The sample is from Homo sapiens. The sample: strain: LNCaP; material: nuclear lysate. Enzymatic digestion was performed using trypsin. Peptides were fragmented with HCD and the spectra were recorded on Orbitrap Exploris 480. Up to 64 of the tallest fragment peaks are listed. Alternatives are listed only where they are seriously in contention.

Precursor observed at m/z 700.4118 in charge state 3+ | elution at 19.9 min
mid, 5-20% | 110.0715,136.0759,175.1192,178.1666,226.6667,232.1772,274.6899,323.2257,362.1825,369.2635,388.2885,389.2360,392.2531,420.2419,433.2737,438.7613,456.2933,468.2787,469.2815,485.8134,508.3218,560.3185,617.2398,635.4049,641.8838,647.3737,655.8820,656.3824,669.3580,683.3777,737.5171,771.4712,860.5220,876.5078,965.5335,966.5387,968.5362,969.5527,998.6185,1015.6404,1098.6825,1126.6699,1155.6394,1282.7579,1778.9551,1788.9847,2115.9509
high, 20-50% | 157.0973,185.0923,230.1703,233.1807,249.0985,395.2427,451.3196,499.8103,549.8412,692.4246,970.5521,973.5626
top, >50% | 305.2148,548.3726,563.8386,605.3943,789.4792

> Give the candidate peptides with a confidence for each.
1) [TMTpro]-K[TMTpro]SSSQPSPSGPK[TMTpro] (confidence 99%)

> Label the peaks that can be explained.
- 789.4792: y5+
- 548.3726: y2+
- 563.8386: b5++
- 605.3943: y3+
- 305.2148: intact tag
- 973.5626: y7+
- 451.3196: y1+
- 692.4246: y4+
- 499.8103: b4++
- 157.0973: int PS-CO
- 185.0923: int PS
- 395.2427: y5++
- 1126.6699: b5+
- 456.2933: b3++
- 274.6899: y2++
- 876.5078: y6+
- 737.5171: b1+
- 656.3824: b7++ iso1
- 655.8820: b7++
- 998.6185: b4+
- 647.3737: b7-NH3++
- 1098.6825: a5+
- 771.4712: y5-H2O+
- 438.7613: y6++
- 369.2635: b1++

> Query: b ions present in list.
b1, b3, b4, b5 and b7.

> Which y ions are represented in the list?
y1, y2, y3, y4, y5, y6 and y7.

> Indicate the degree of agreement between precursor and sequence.
The m/z should be 700.4141 in theory, so the error is -3.3 ppm.

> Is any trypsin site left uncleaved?
n = 1; after K1.